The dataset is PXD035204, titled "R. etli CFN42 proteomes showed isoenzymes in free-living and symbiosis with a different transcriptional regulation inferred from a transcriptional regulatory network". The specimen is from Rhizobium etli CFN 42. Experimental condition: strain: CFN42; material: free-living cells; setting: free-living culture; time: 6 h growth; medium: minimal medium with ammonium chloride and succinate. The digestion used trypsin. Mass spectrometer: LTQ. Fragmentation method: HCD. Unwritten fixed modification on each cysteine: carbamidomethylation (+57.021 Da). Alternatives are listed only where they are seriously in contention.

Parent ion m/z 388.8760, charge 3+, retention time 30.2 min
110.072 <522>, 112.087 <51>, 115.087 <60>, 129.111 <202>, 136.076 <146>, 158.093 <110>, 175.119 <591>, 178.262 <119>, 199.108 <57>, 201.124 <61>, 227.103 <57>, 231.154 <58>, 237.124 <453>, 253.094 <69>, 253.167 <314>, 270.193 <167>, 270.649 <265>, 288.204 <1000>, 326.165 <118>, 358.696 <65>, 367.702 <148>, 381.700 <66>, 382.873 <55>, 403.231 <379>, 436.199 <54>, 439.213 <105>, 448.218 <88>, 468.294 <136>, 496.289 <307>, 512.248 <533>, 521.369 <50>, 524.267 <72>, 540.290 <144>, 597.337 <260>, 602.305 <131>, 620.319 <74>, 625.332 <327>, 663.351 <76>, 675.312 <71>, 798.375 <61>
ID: IRPEEHDIR
P(correct): 99%
Formula: C49H81N17O16 | Error: +1.2 ppm | Backbone bonds with an ion: 7 of 8 | From protein: DNA ligase (ligA, Q2K6D3)
Ion assignments:
| m/z | ion |
|---|---|
| 175.119 | y_1 |
| 288.204 | y_2 |
| 403.231 | y_3 |
| 540.290 | y_4 |
| 270.649 | y_4^2 |
| 798.375 | y_6 |
| 448.218 | y_7^2 |
| 270.193 | b_2 |
| 496.289 | b_4 |
| 625.332 | b_5 |
| 381.700 | b_6^2 |
| 439.213 | b_7^2 |
| 158.093 | y_1-NH3 |
| 326.165 | y_5-H2O^2 |
| 253.167 | b_2-NH3 |
| 468.294 | a_4 |
| 597.337 | a_5 |
| 382.873 | parent-H2O^3 |
| 199.108 | internal PE-CO |
| 227.103 | internal PE |
| 253.094 | internal HD |
| 512.248 | internal RPEE |
| 110.072 | H immonium |
| 112.087 | R-NH3 immonium |